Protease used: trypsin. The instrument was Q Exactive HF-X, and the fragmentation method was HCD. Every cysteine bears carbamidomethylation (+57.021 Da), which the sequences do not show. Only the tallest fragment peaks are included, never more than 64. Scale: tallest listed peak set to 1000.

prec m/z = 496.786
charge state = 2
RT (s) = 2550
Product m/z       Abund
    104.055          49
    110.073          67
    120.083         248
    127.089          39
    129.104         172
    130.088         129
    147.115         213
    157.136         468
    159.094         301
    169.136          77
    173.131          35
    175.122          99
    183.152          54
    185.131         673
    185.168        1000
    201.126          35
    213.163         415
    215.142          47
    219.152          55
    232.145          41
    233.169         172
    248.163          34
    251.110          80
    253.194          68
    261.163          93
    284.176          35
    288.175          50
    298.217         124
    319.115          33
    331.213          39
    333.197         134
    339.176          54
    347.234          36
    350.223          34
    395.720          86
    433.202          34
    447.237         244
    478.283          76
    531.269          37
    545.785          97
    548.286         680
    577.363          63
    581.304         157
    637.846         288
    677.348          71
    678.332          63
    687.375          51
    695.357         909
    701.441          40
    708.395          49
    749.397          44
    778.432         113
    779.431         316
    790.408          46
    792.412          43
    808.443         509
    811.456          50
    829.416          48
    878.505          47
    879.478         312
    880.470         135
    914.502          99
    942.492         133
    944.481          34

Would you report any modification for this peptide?
None to report.

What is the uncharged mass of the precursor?
In daltons, 991.557, from (m/z − 1.00728) × 2.

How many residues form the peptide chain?
A total of 9 residues.

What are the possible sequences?
IAIFTGTNR - 0.99

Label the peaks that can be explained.
120.083 [imm F], 157.136 [a2], 175.122 [y1], 185.131 [b2], 233.169 [internal-IF-CO], 261.163 [internal-IF], 298.217 [b3], 339.176 [y6-H2O++], 395.720 [y7-H2O++], 447.237 [y4], 548.286 [y5], 677.348 [y6-H2O], 678.332 [y6-NH3], 695.357 [y6], 808.443 [y7], 879.478 [y8]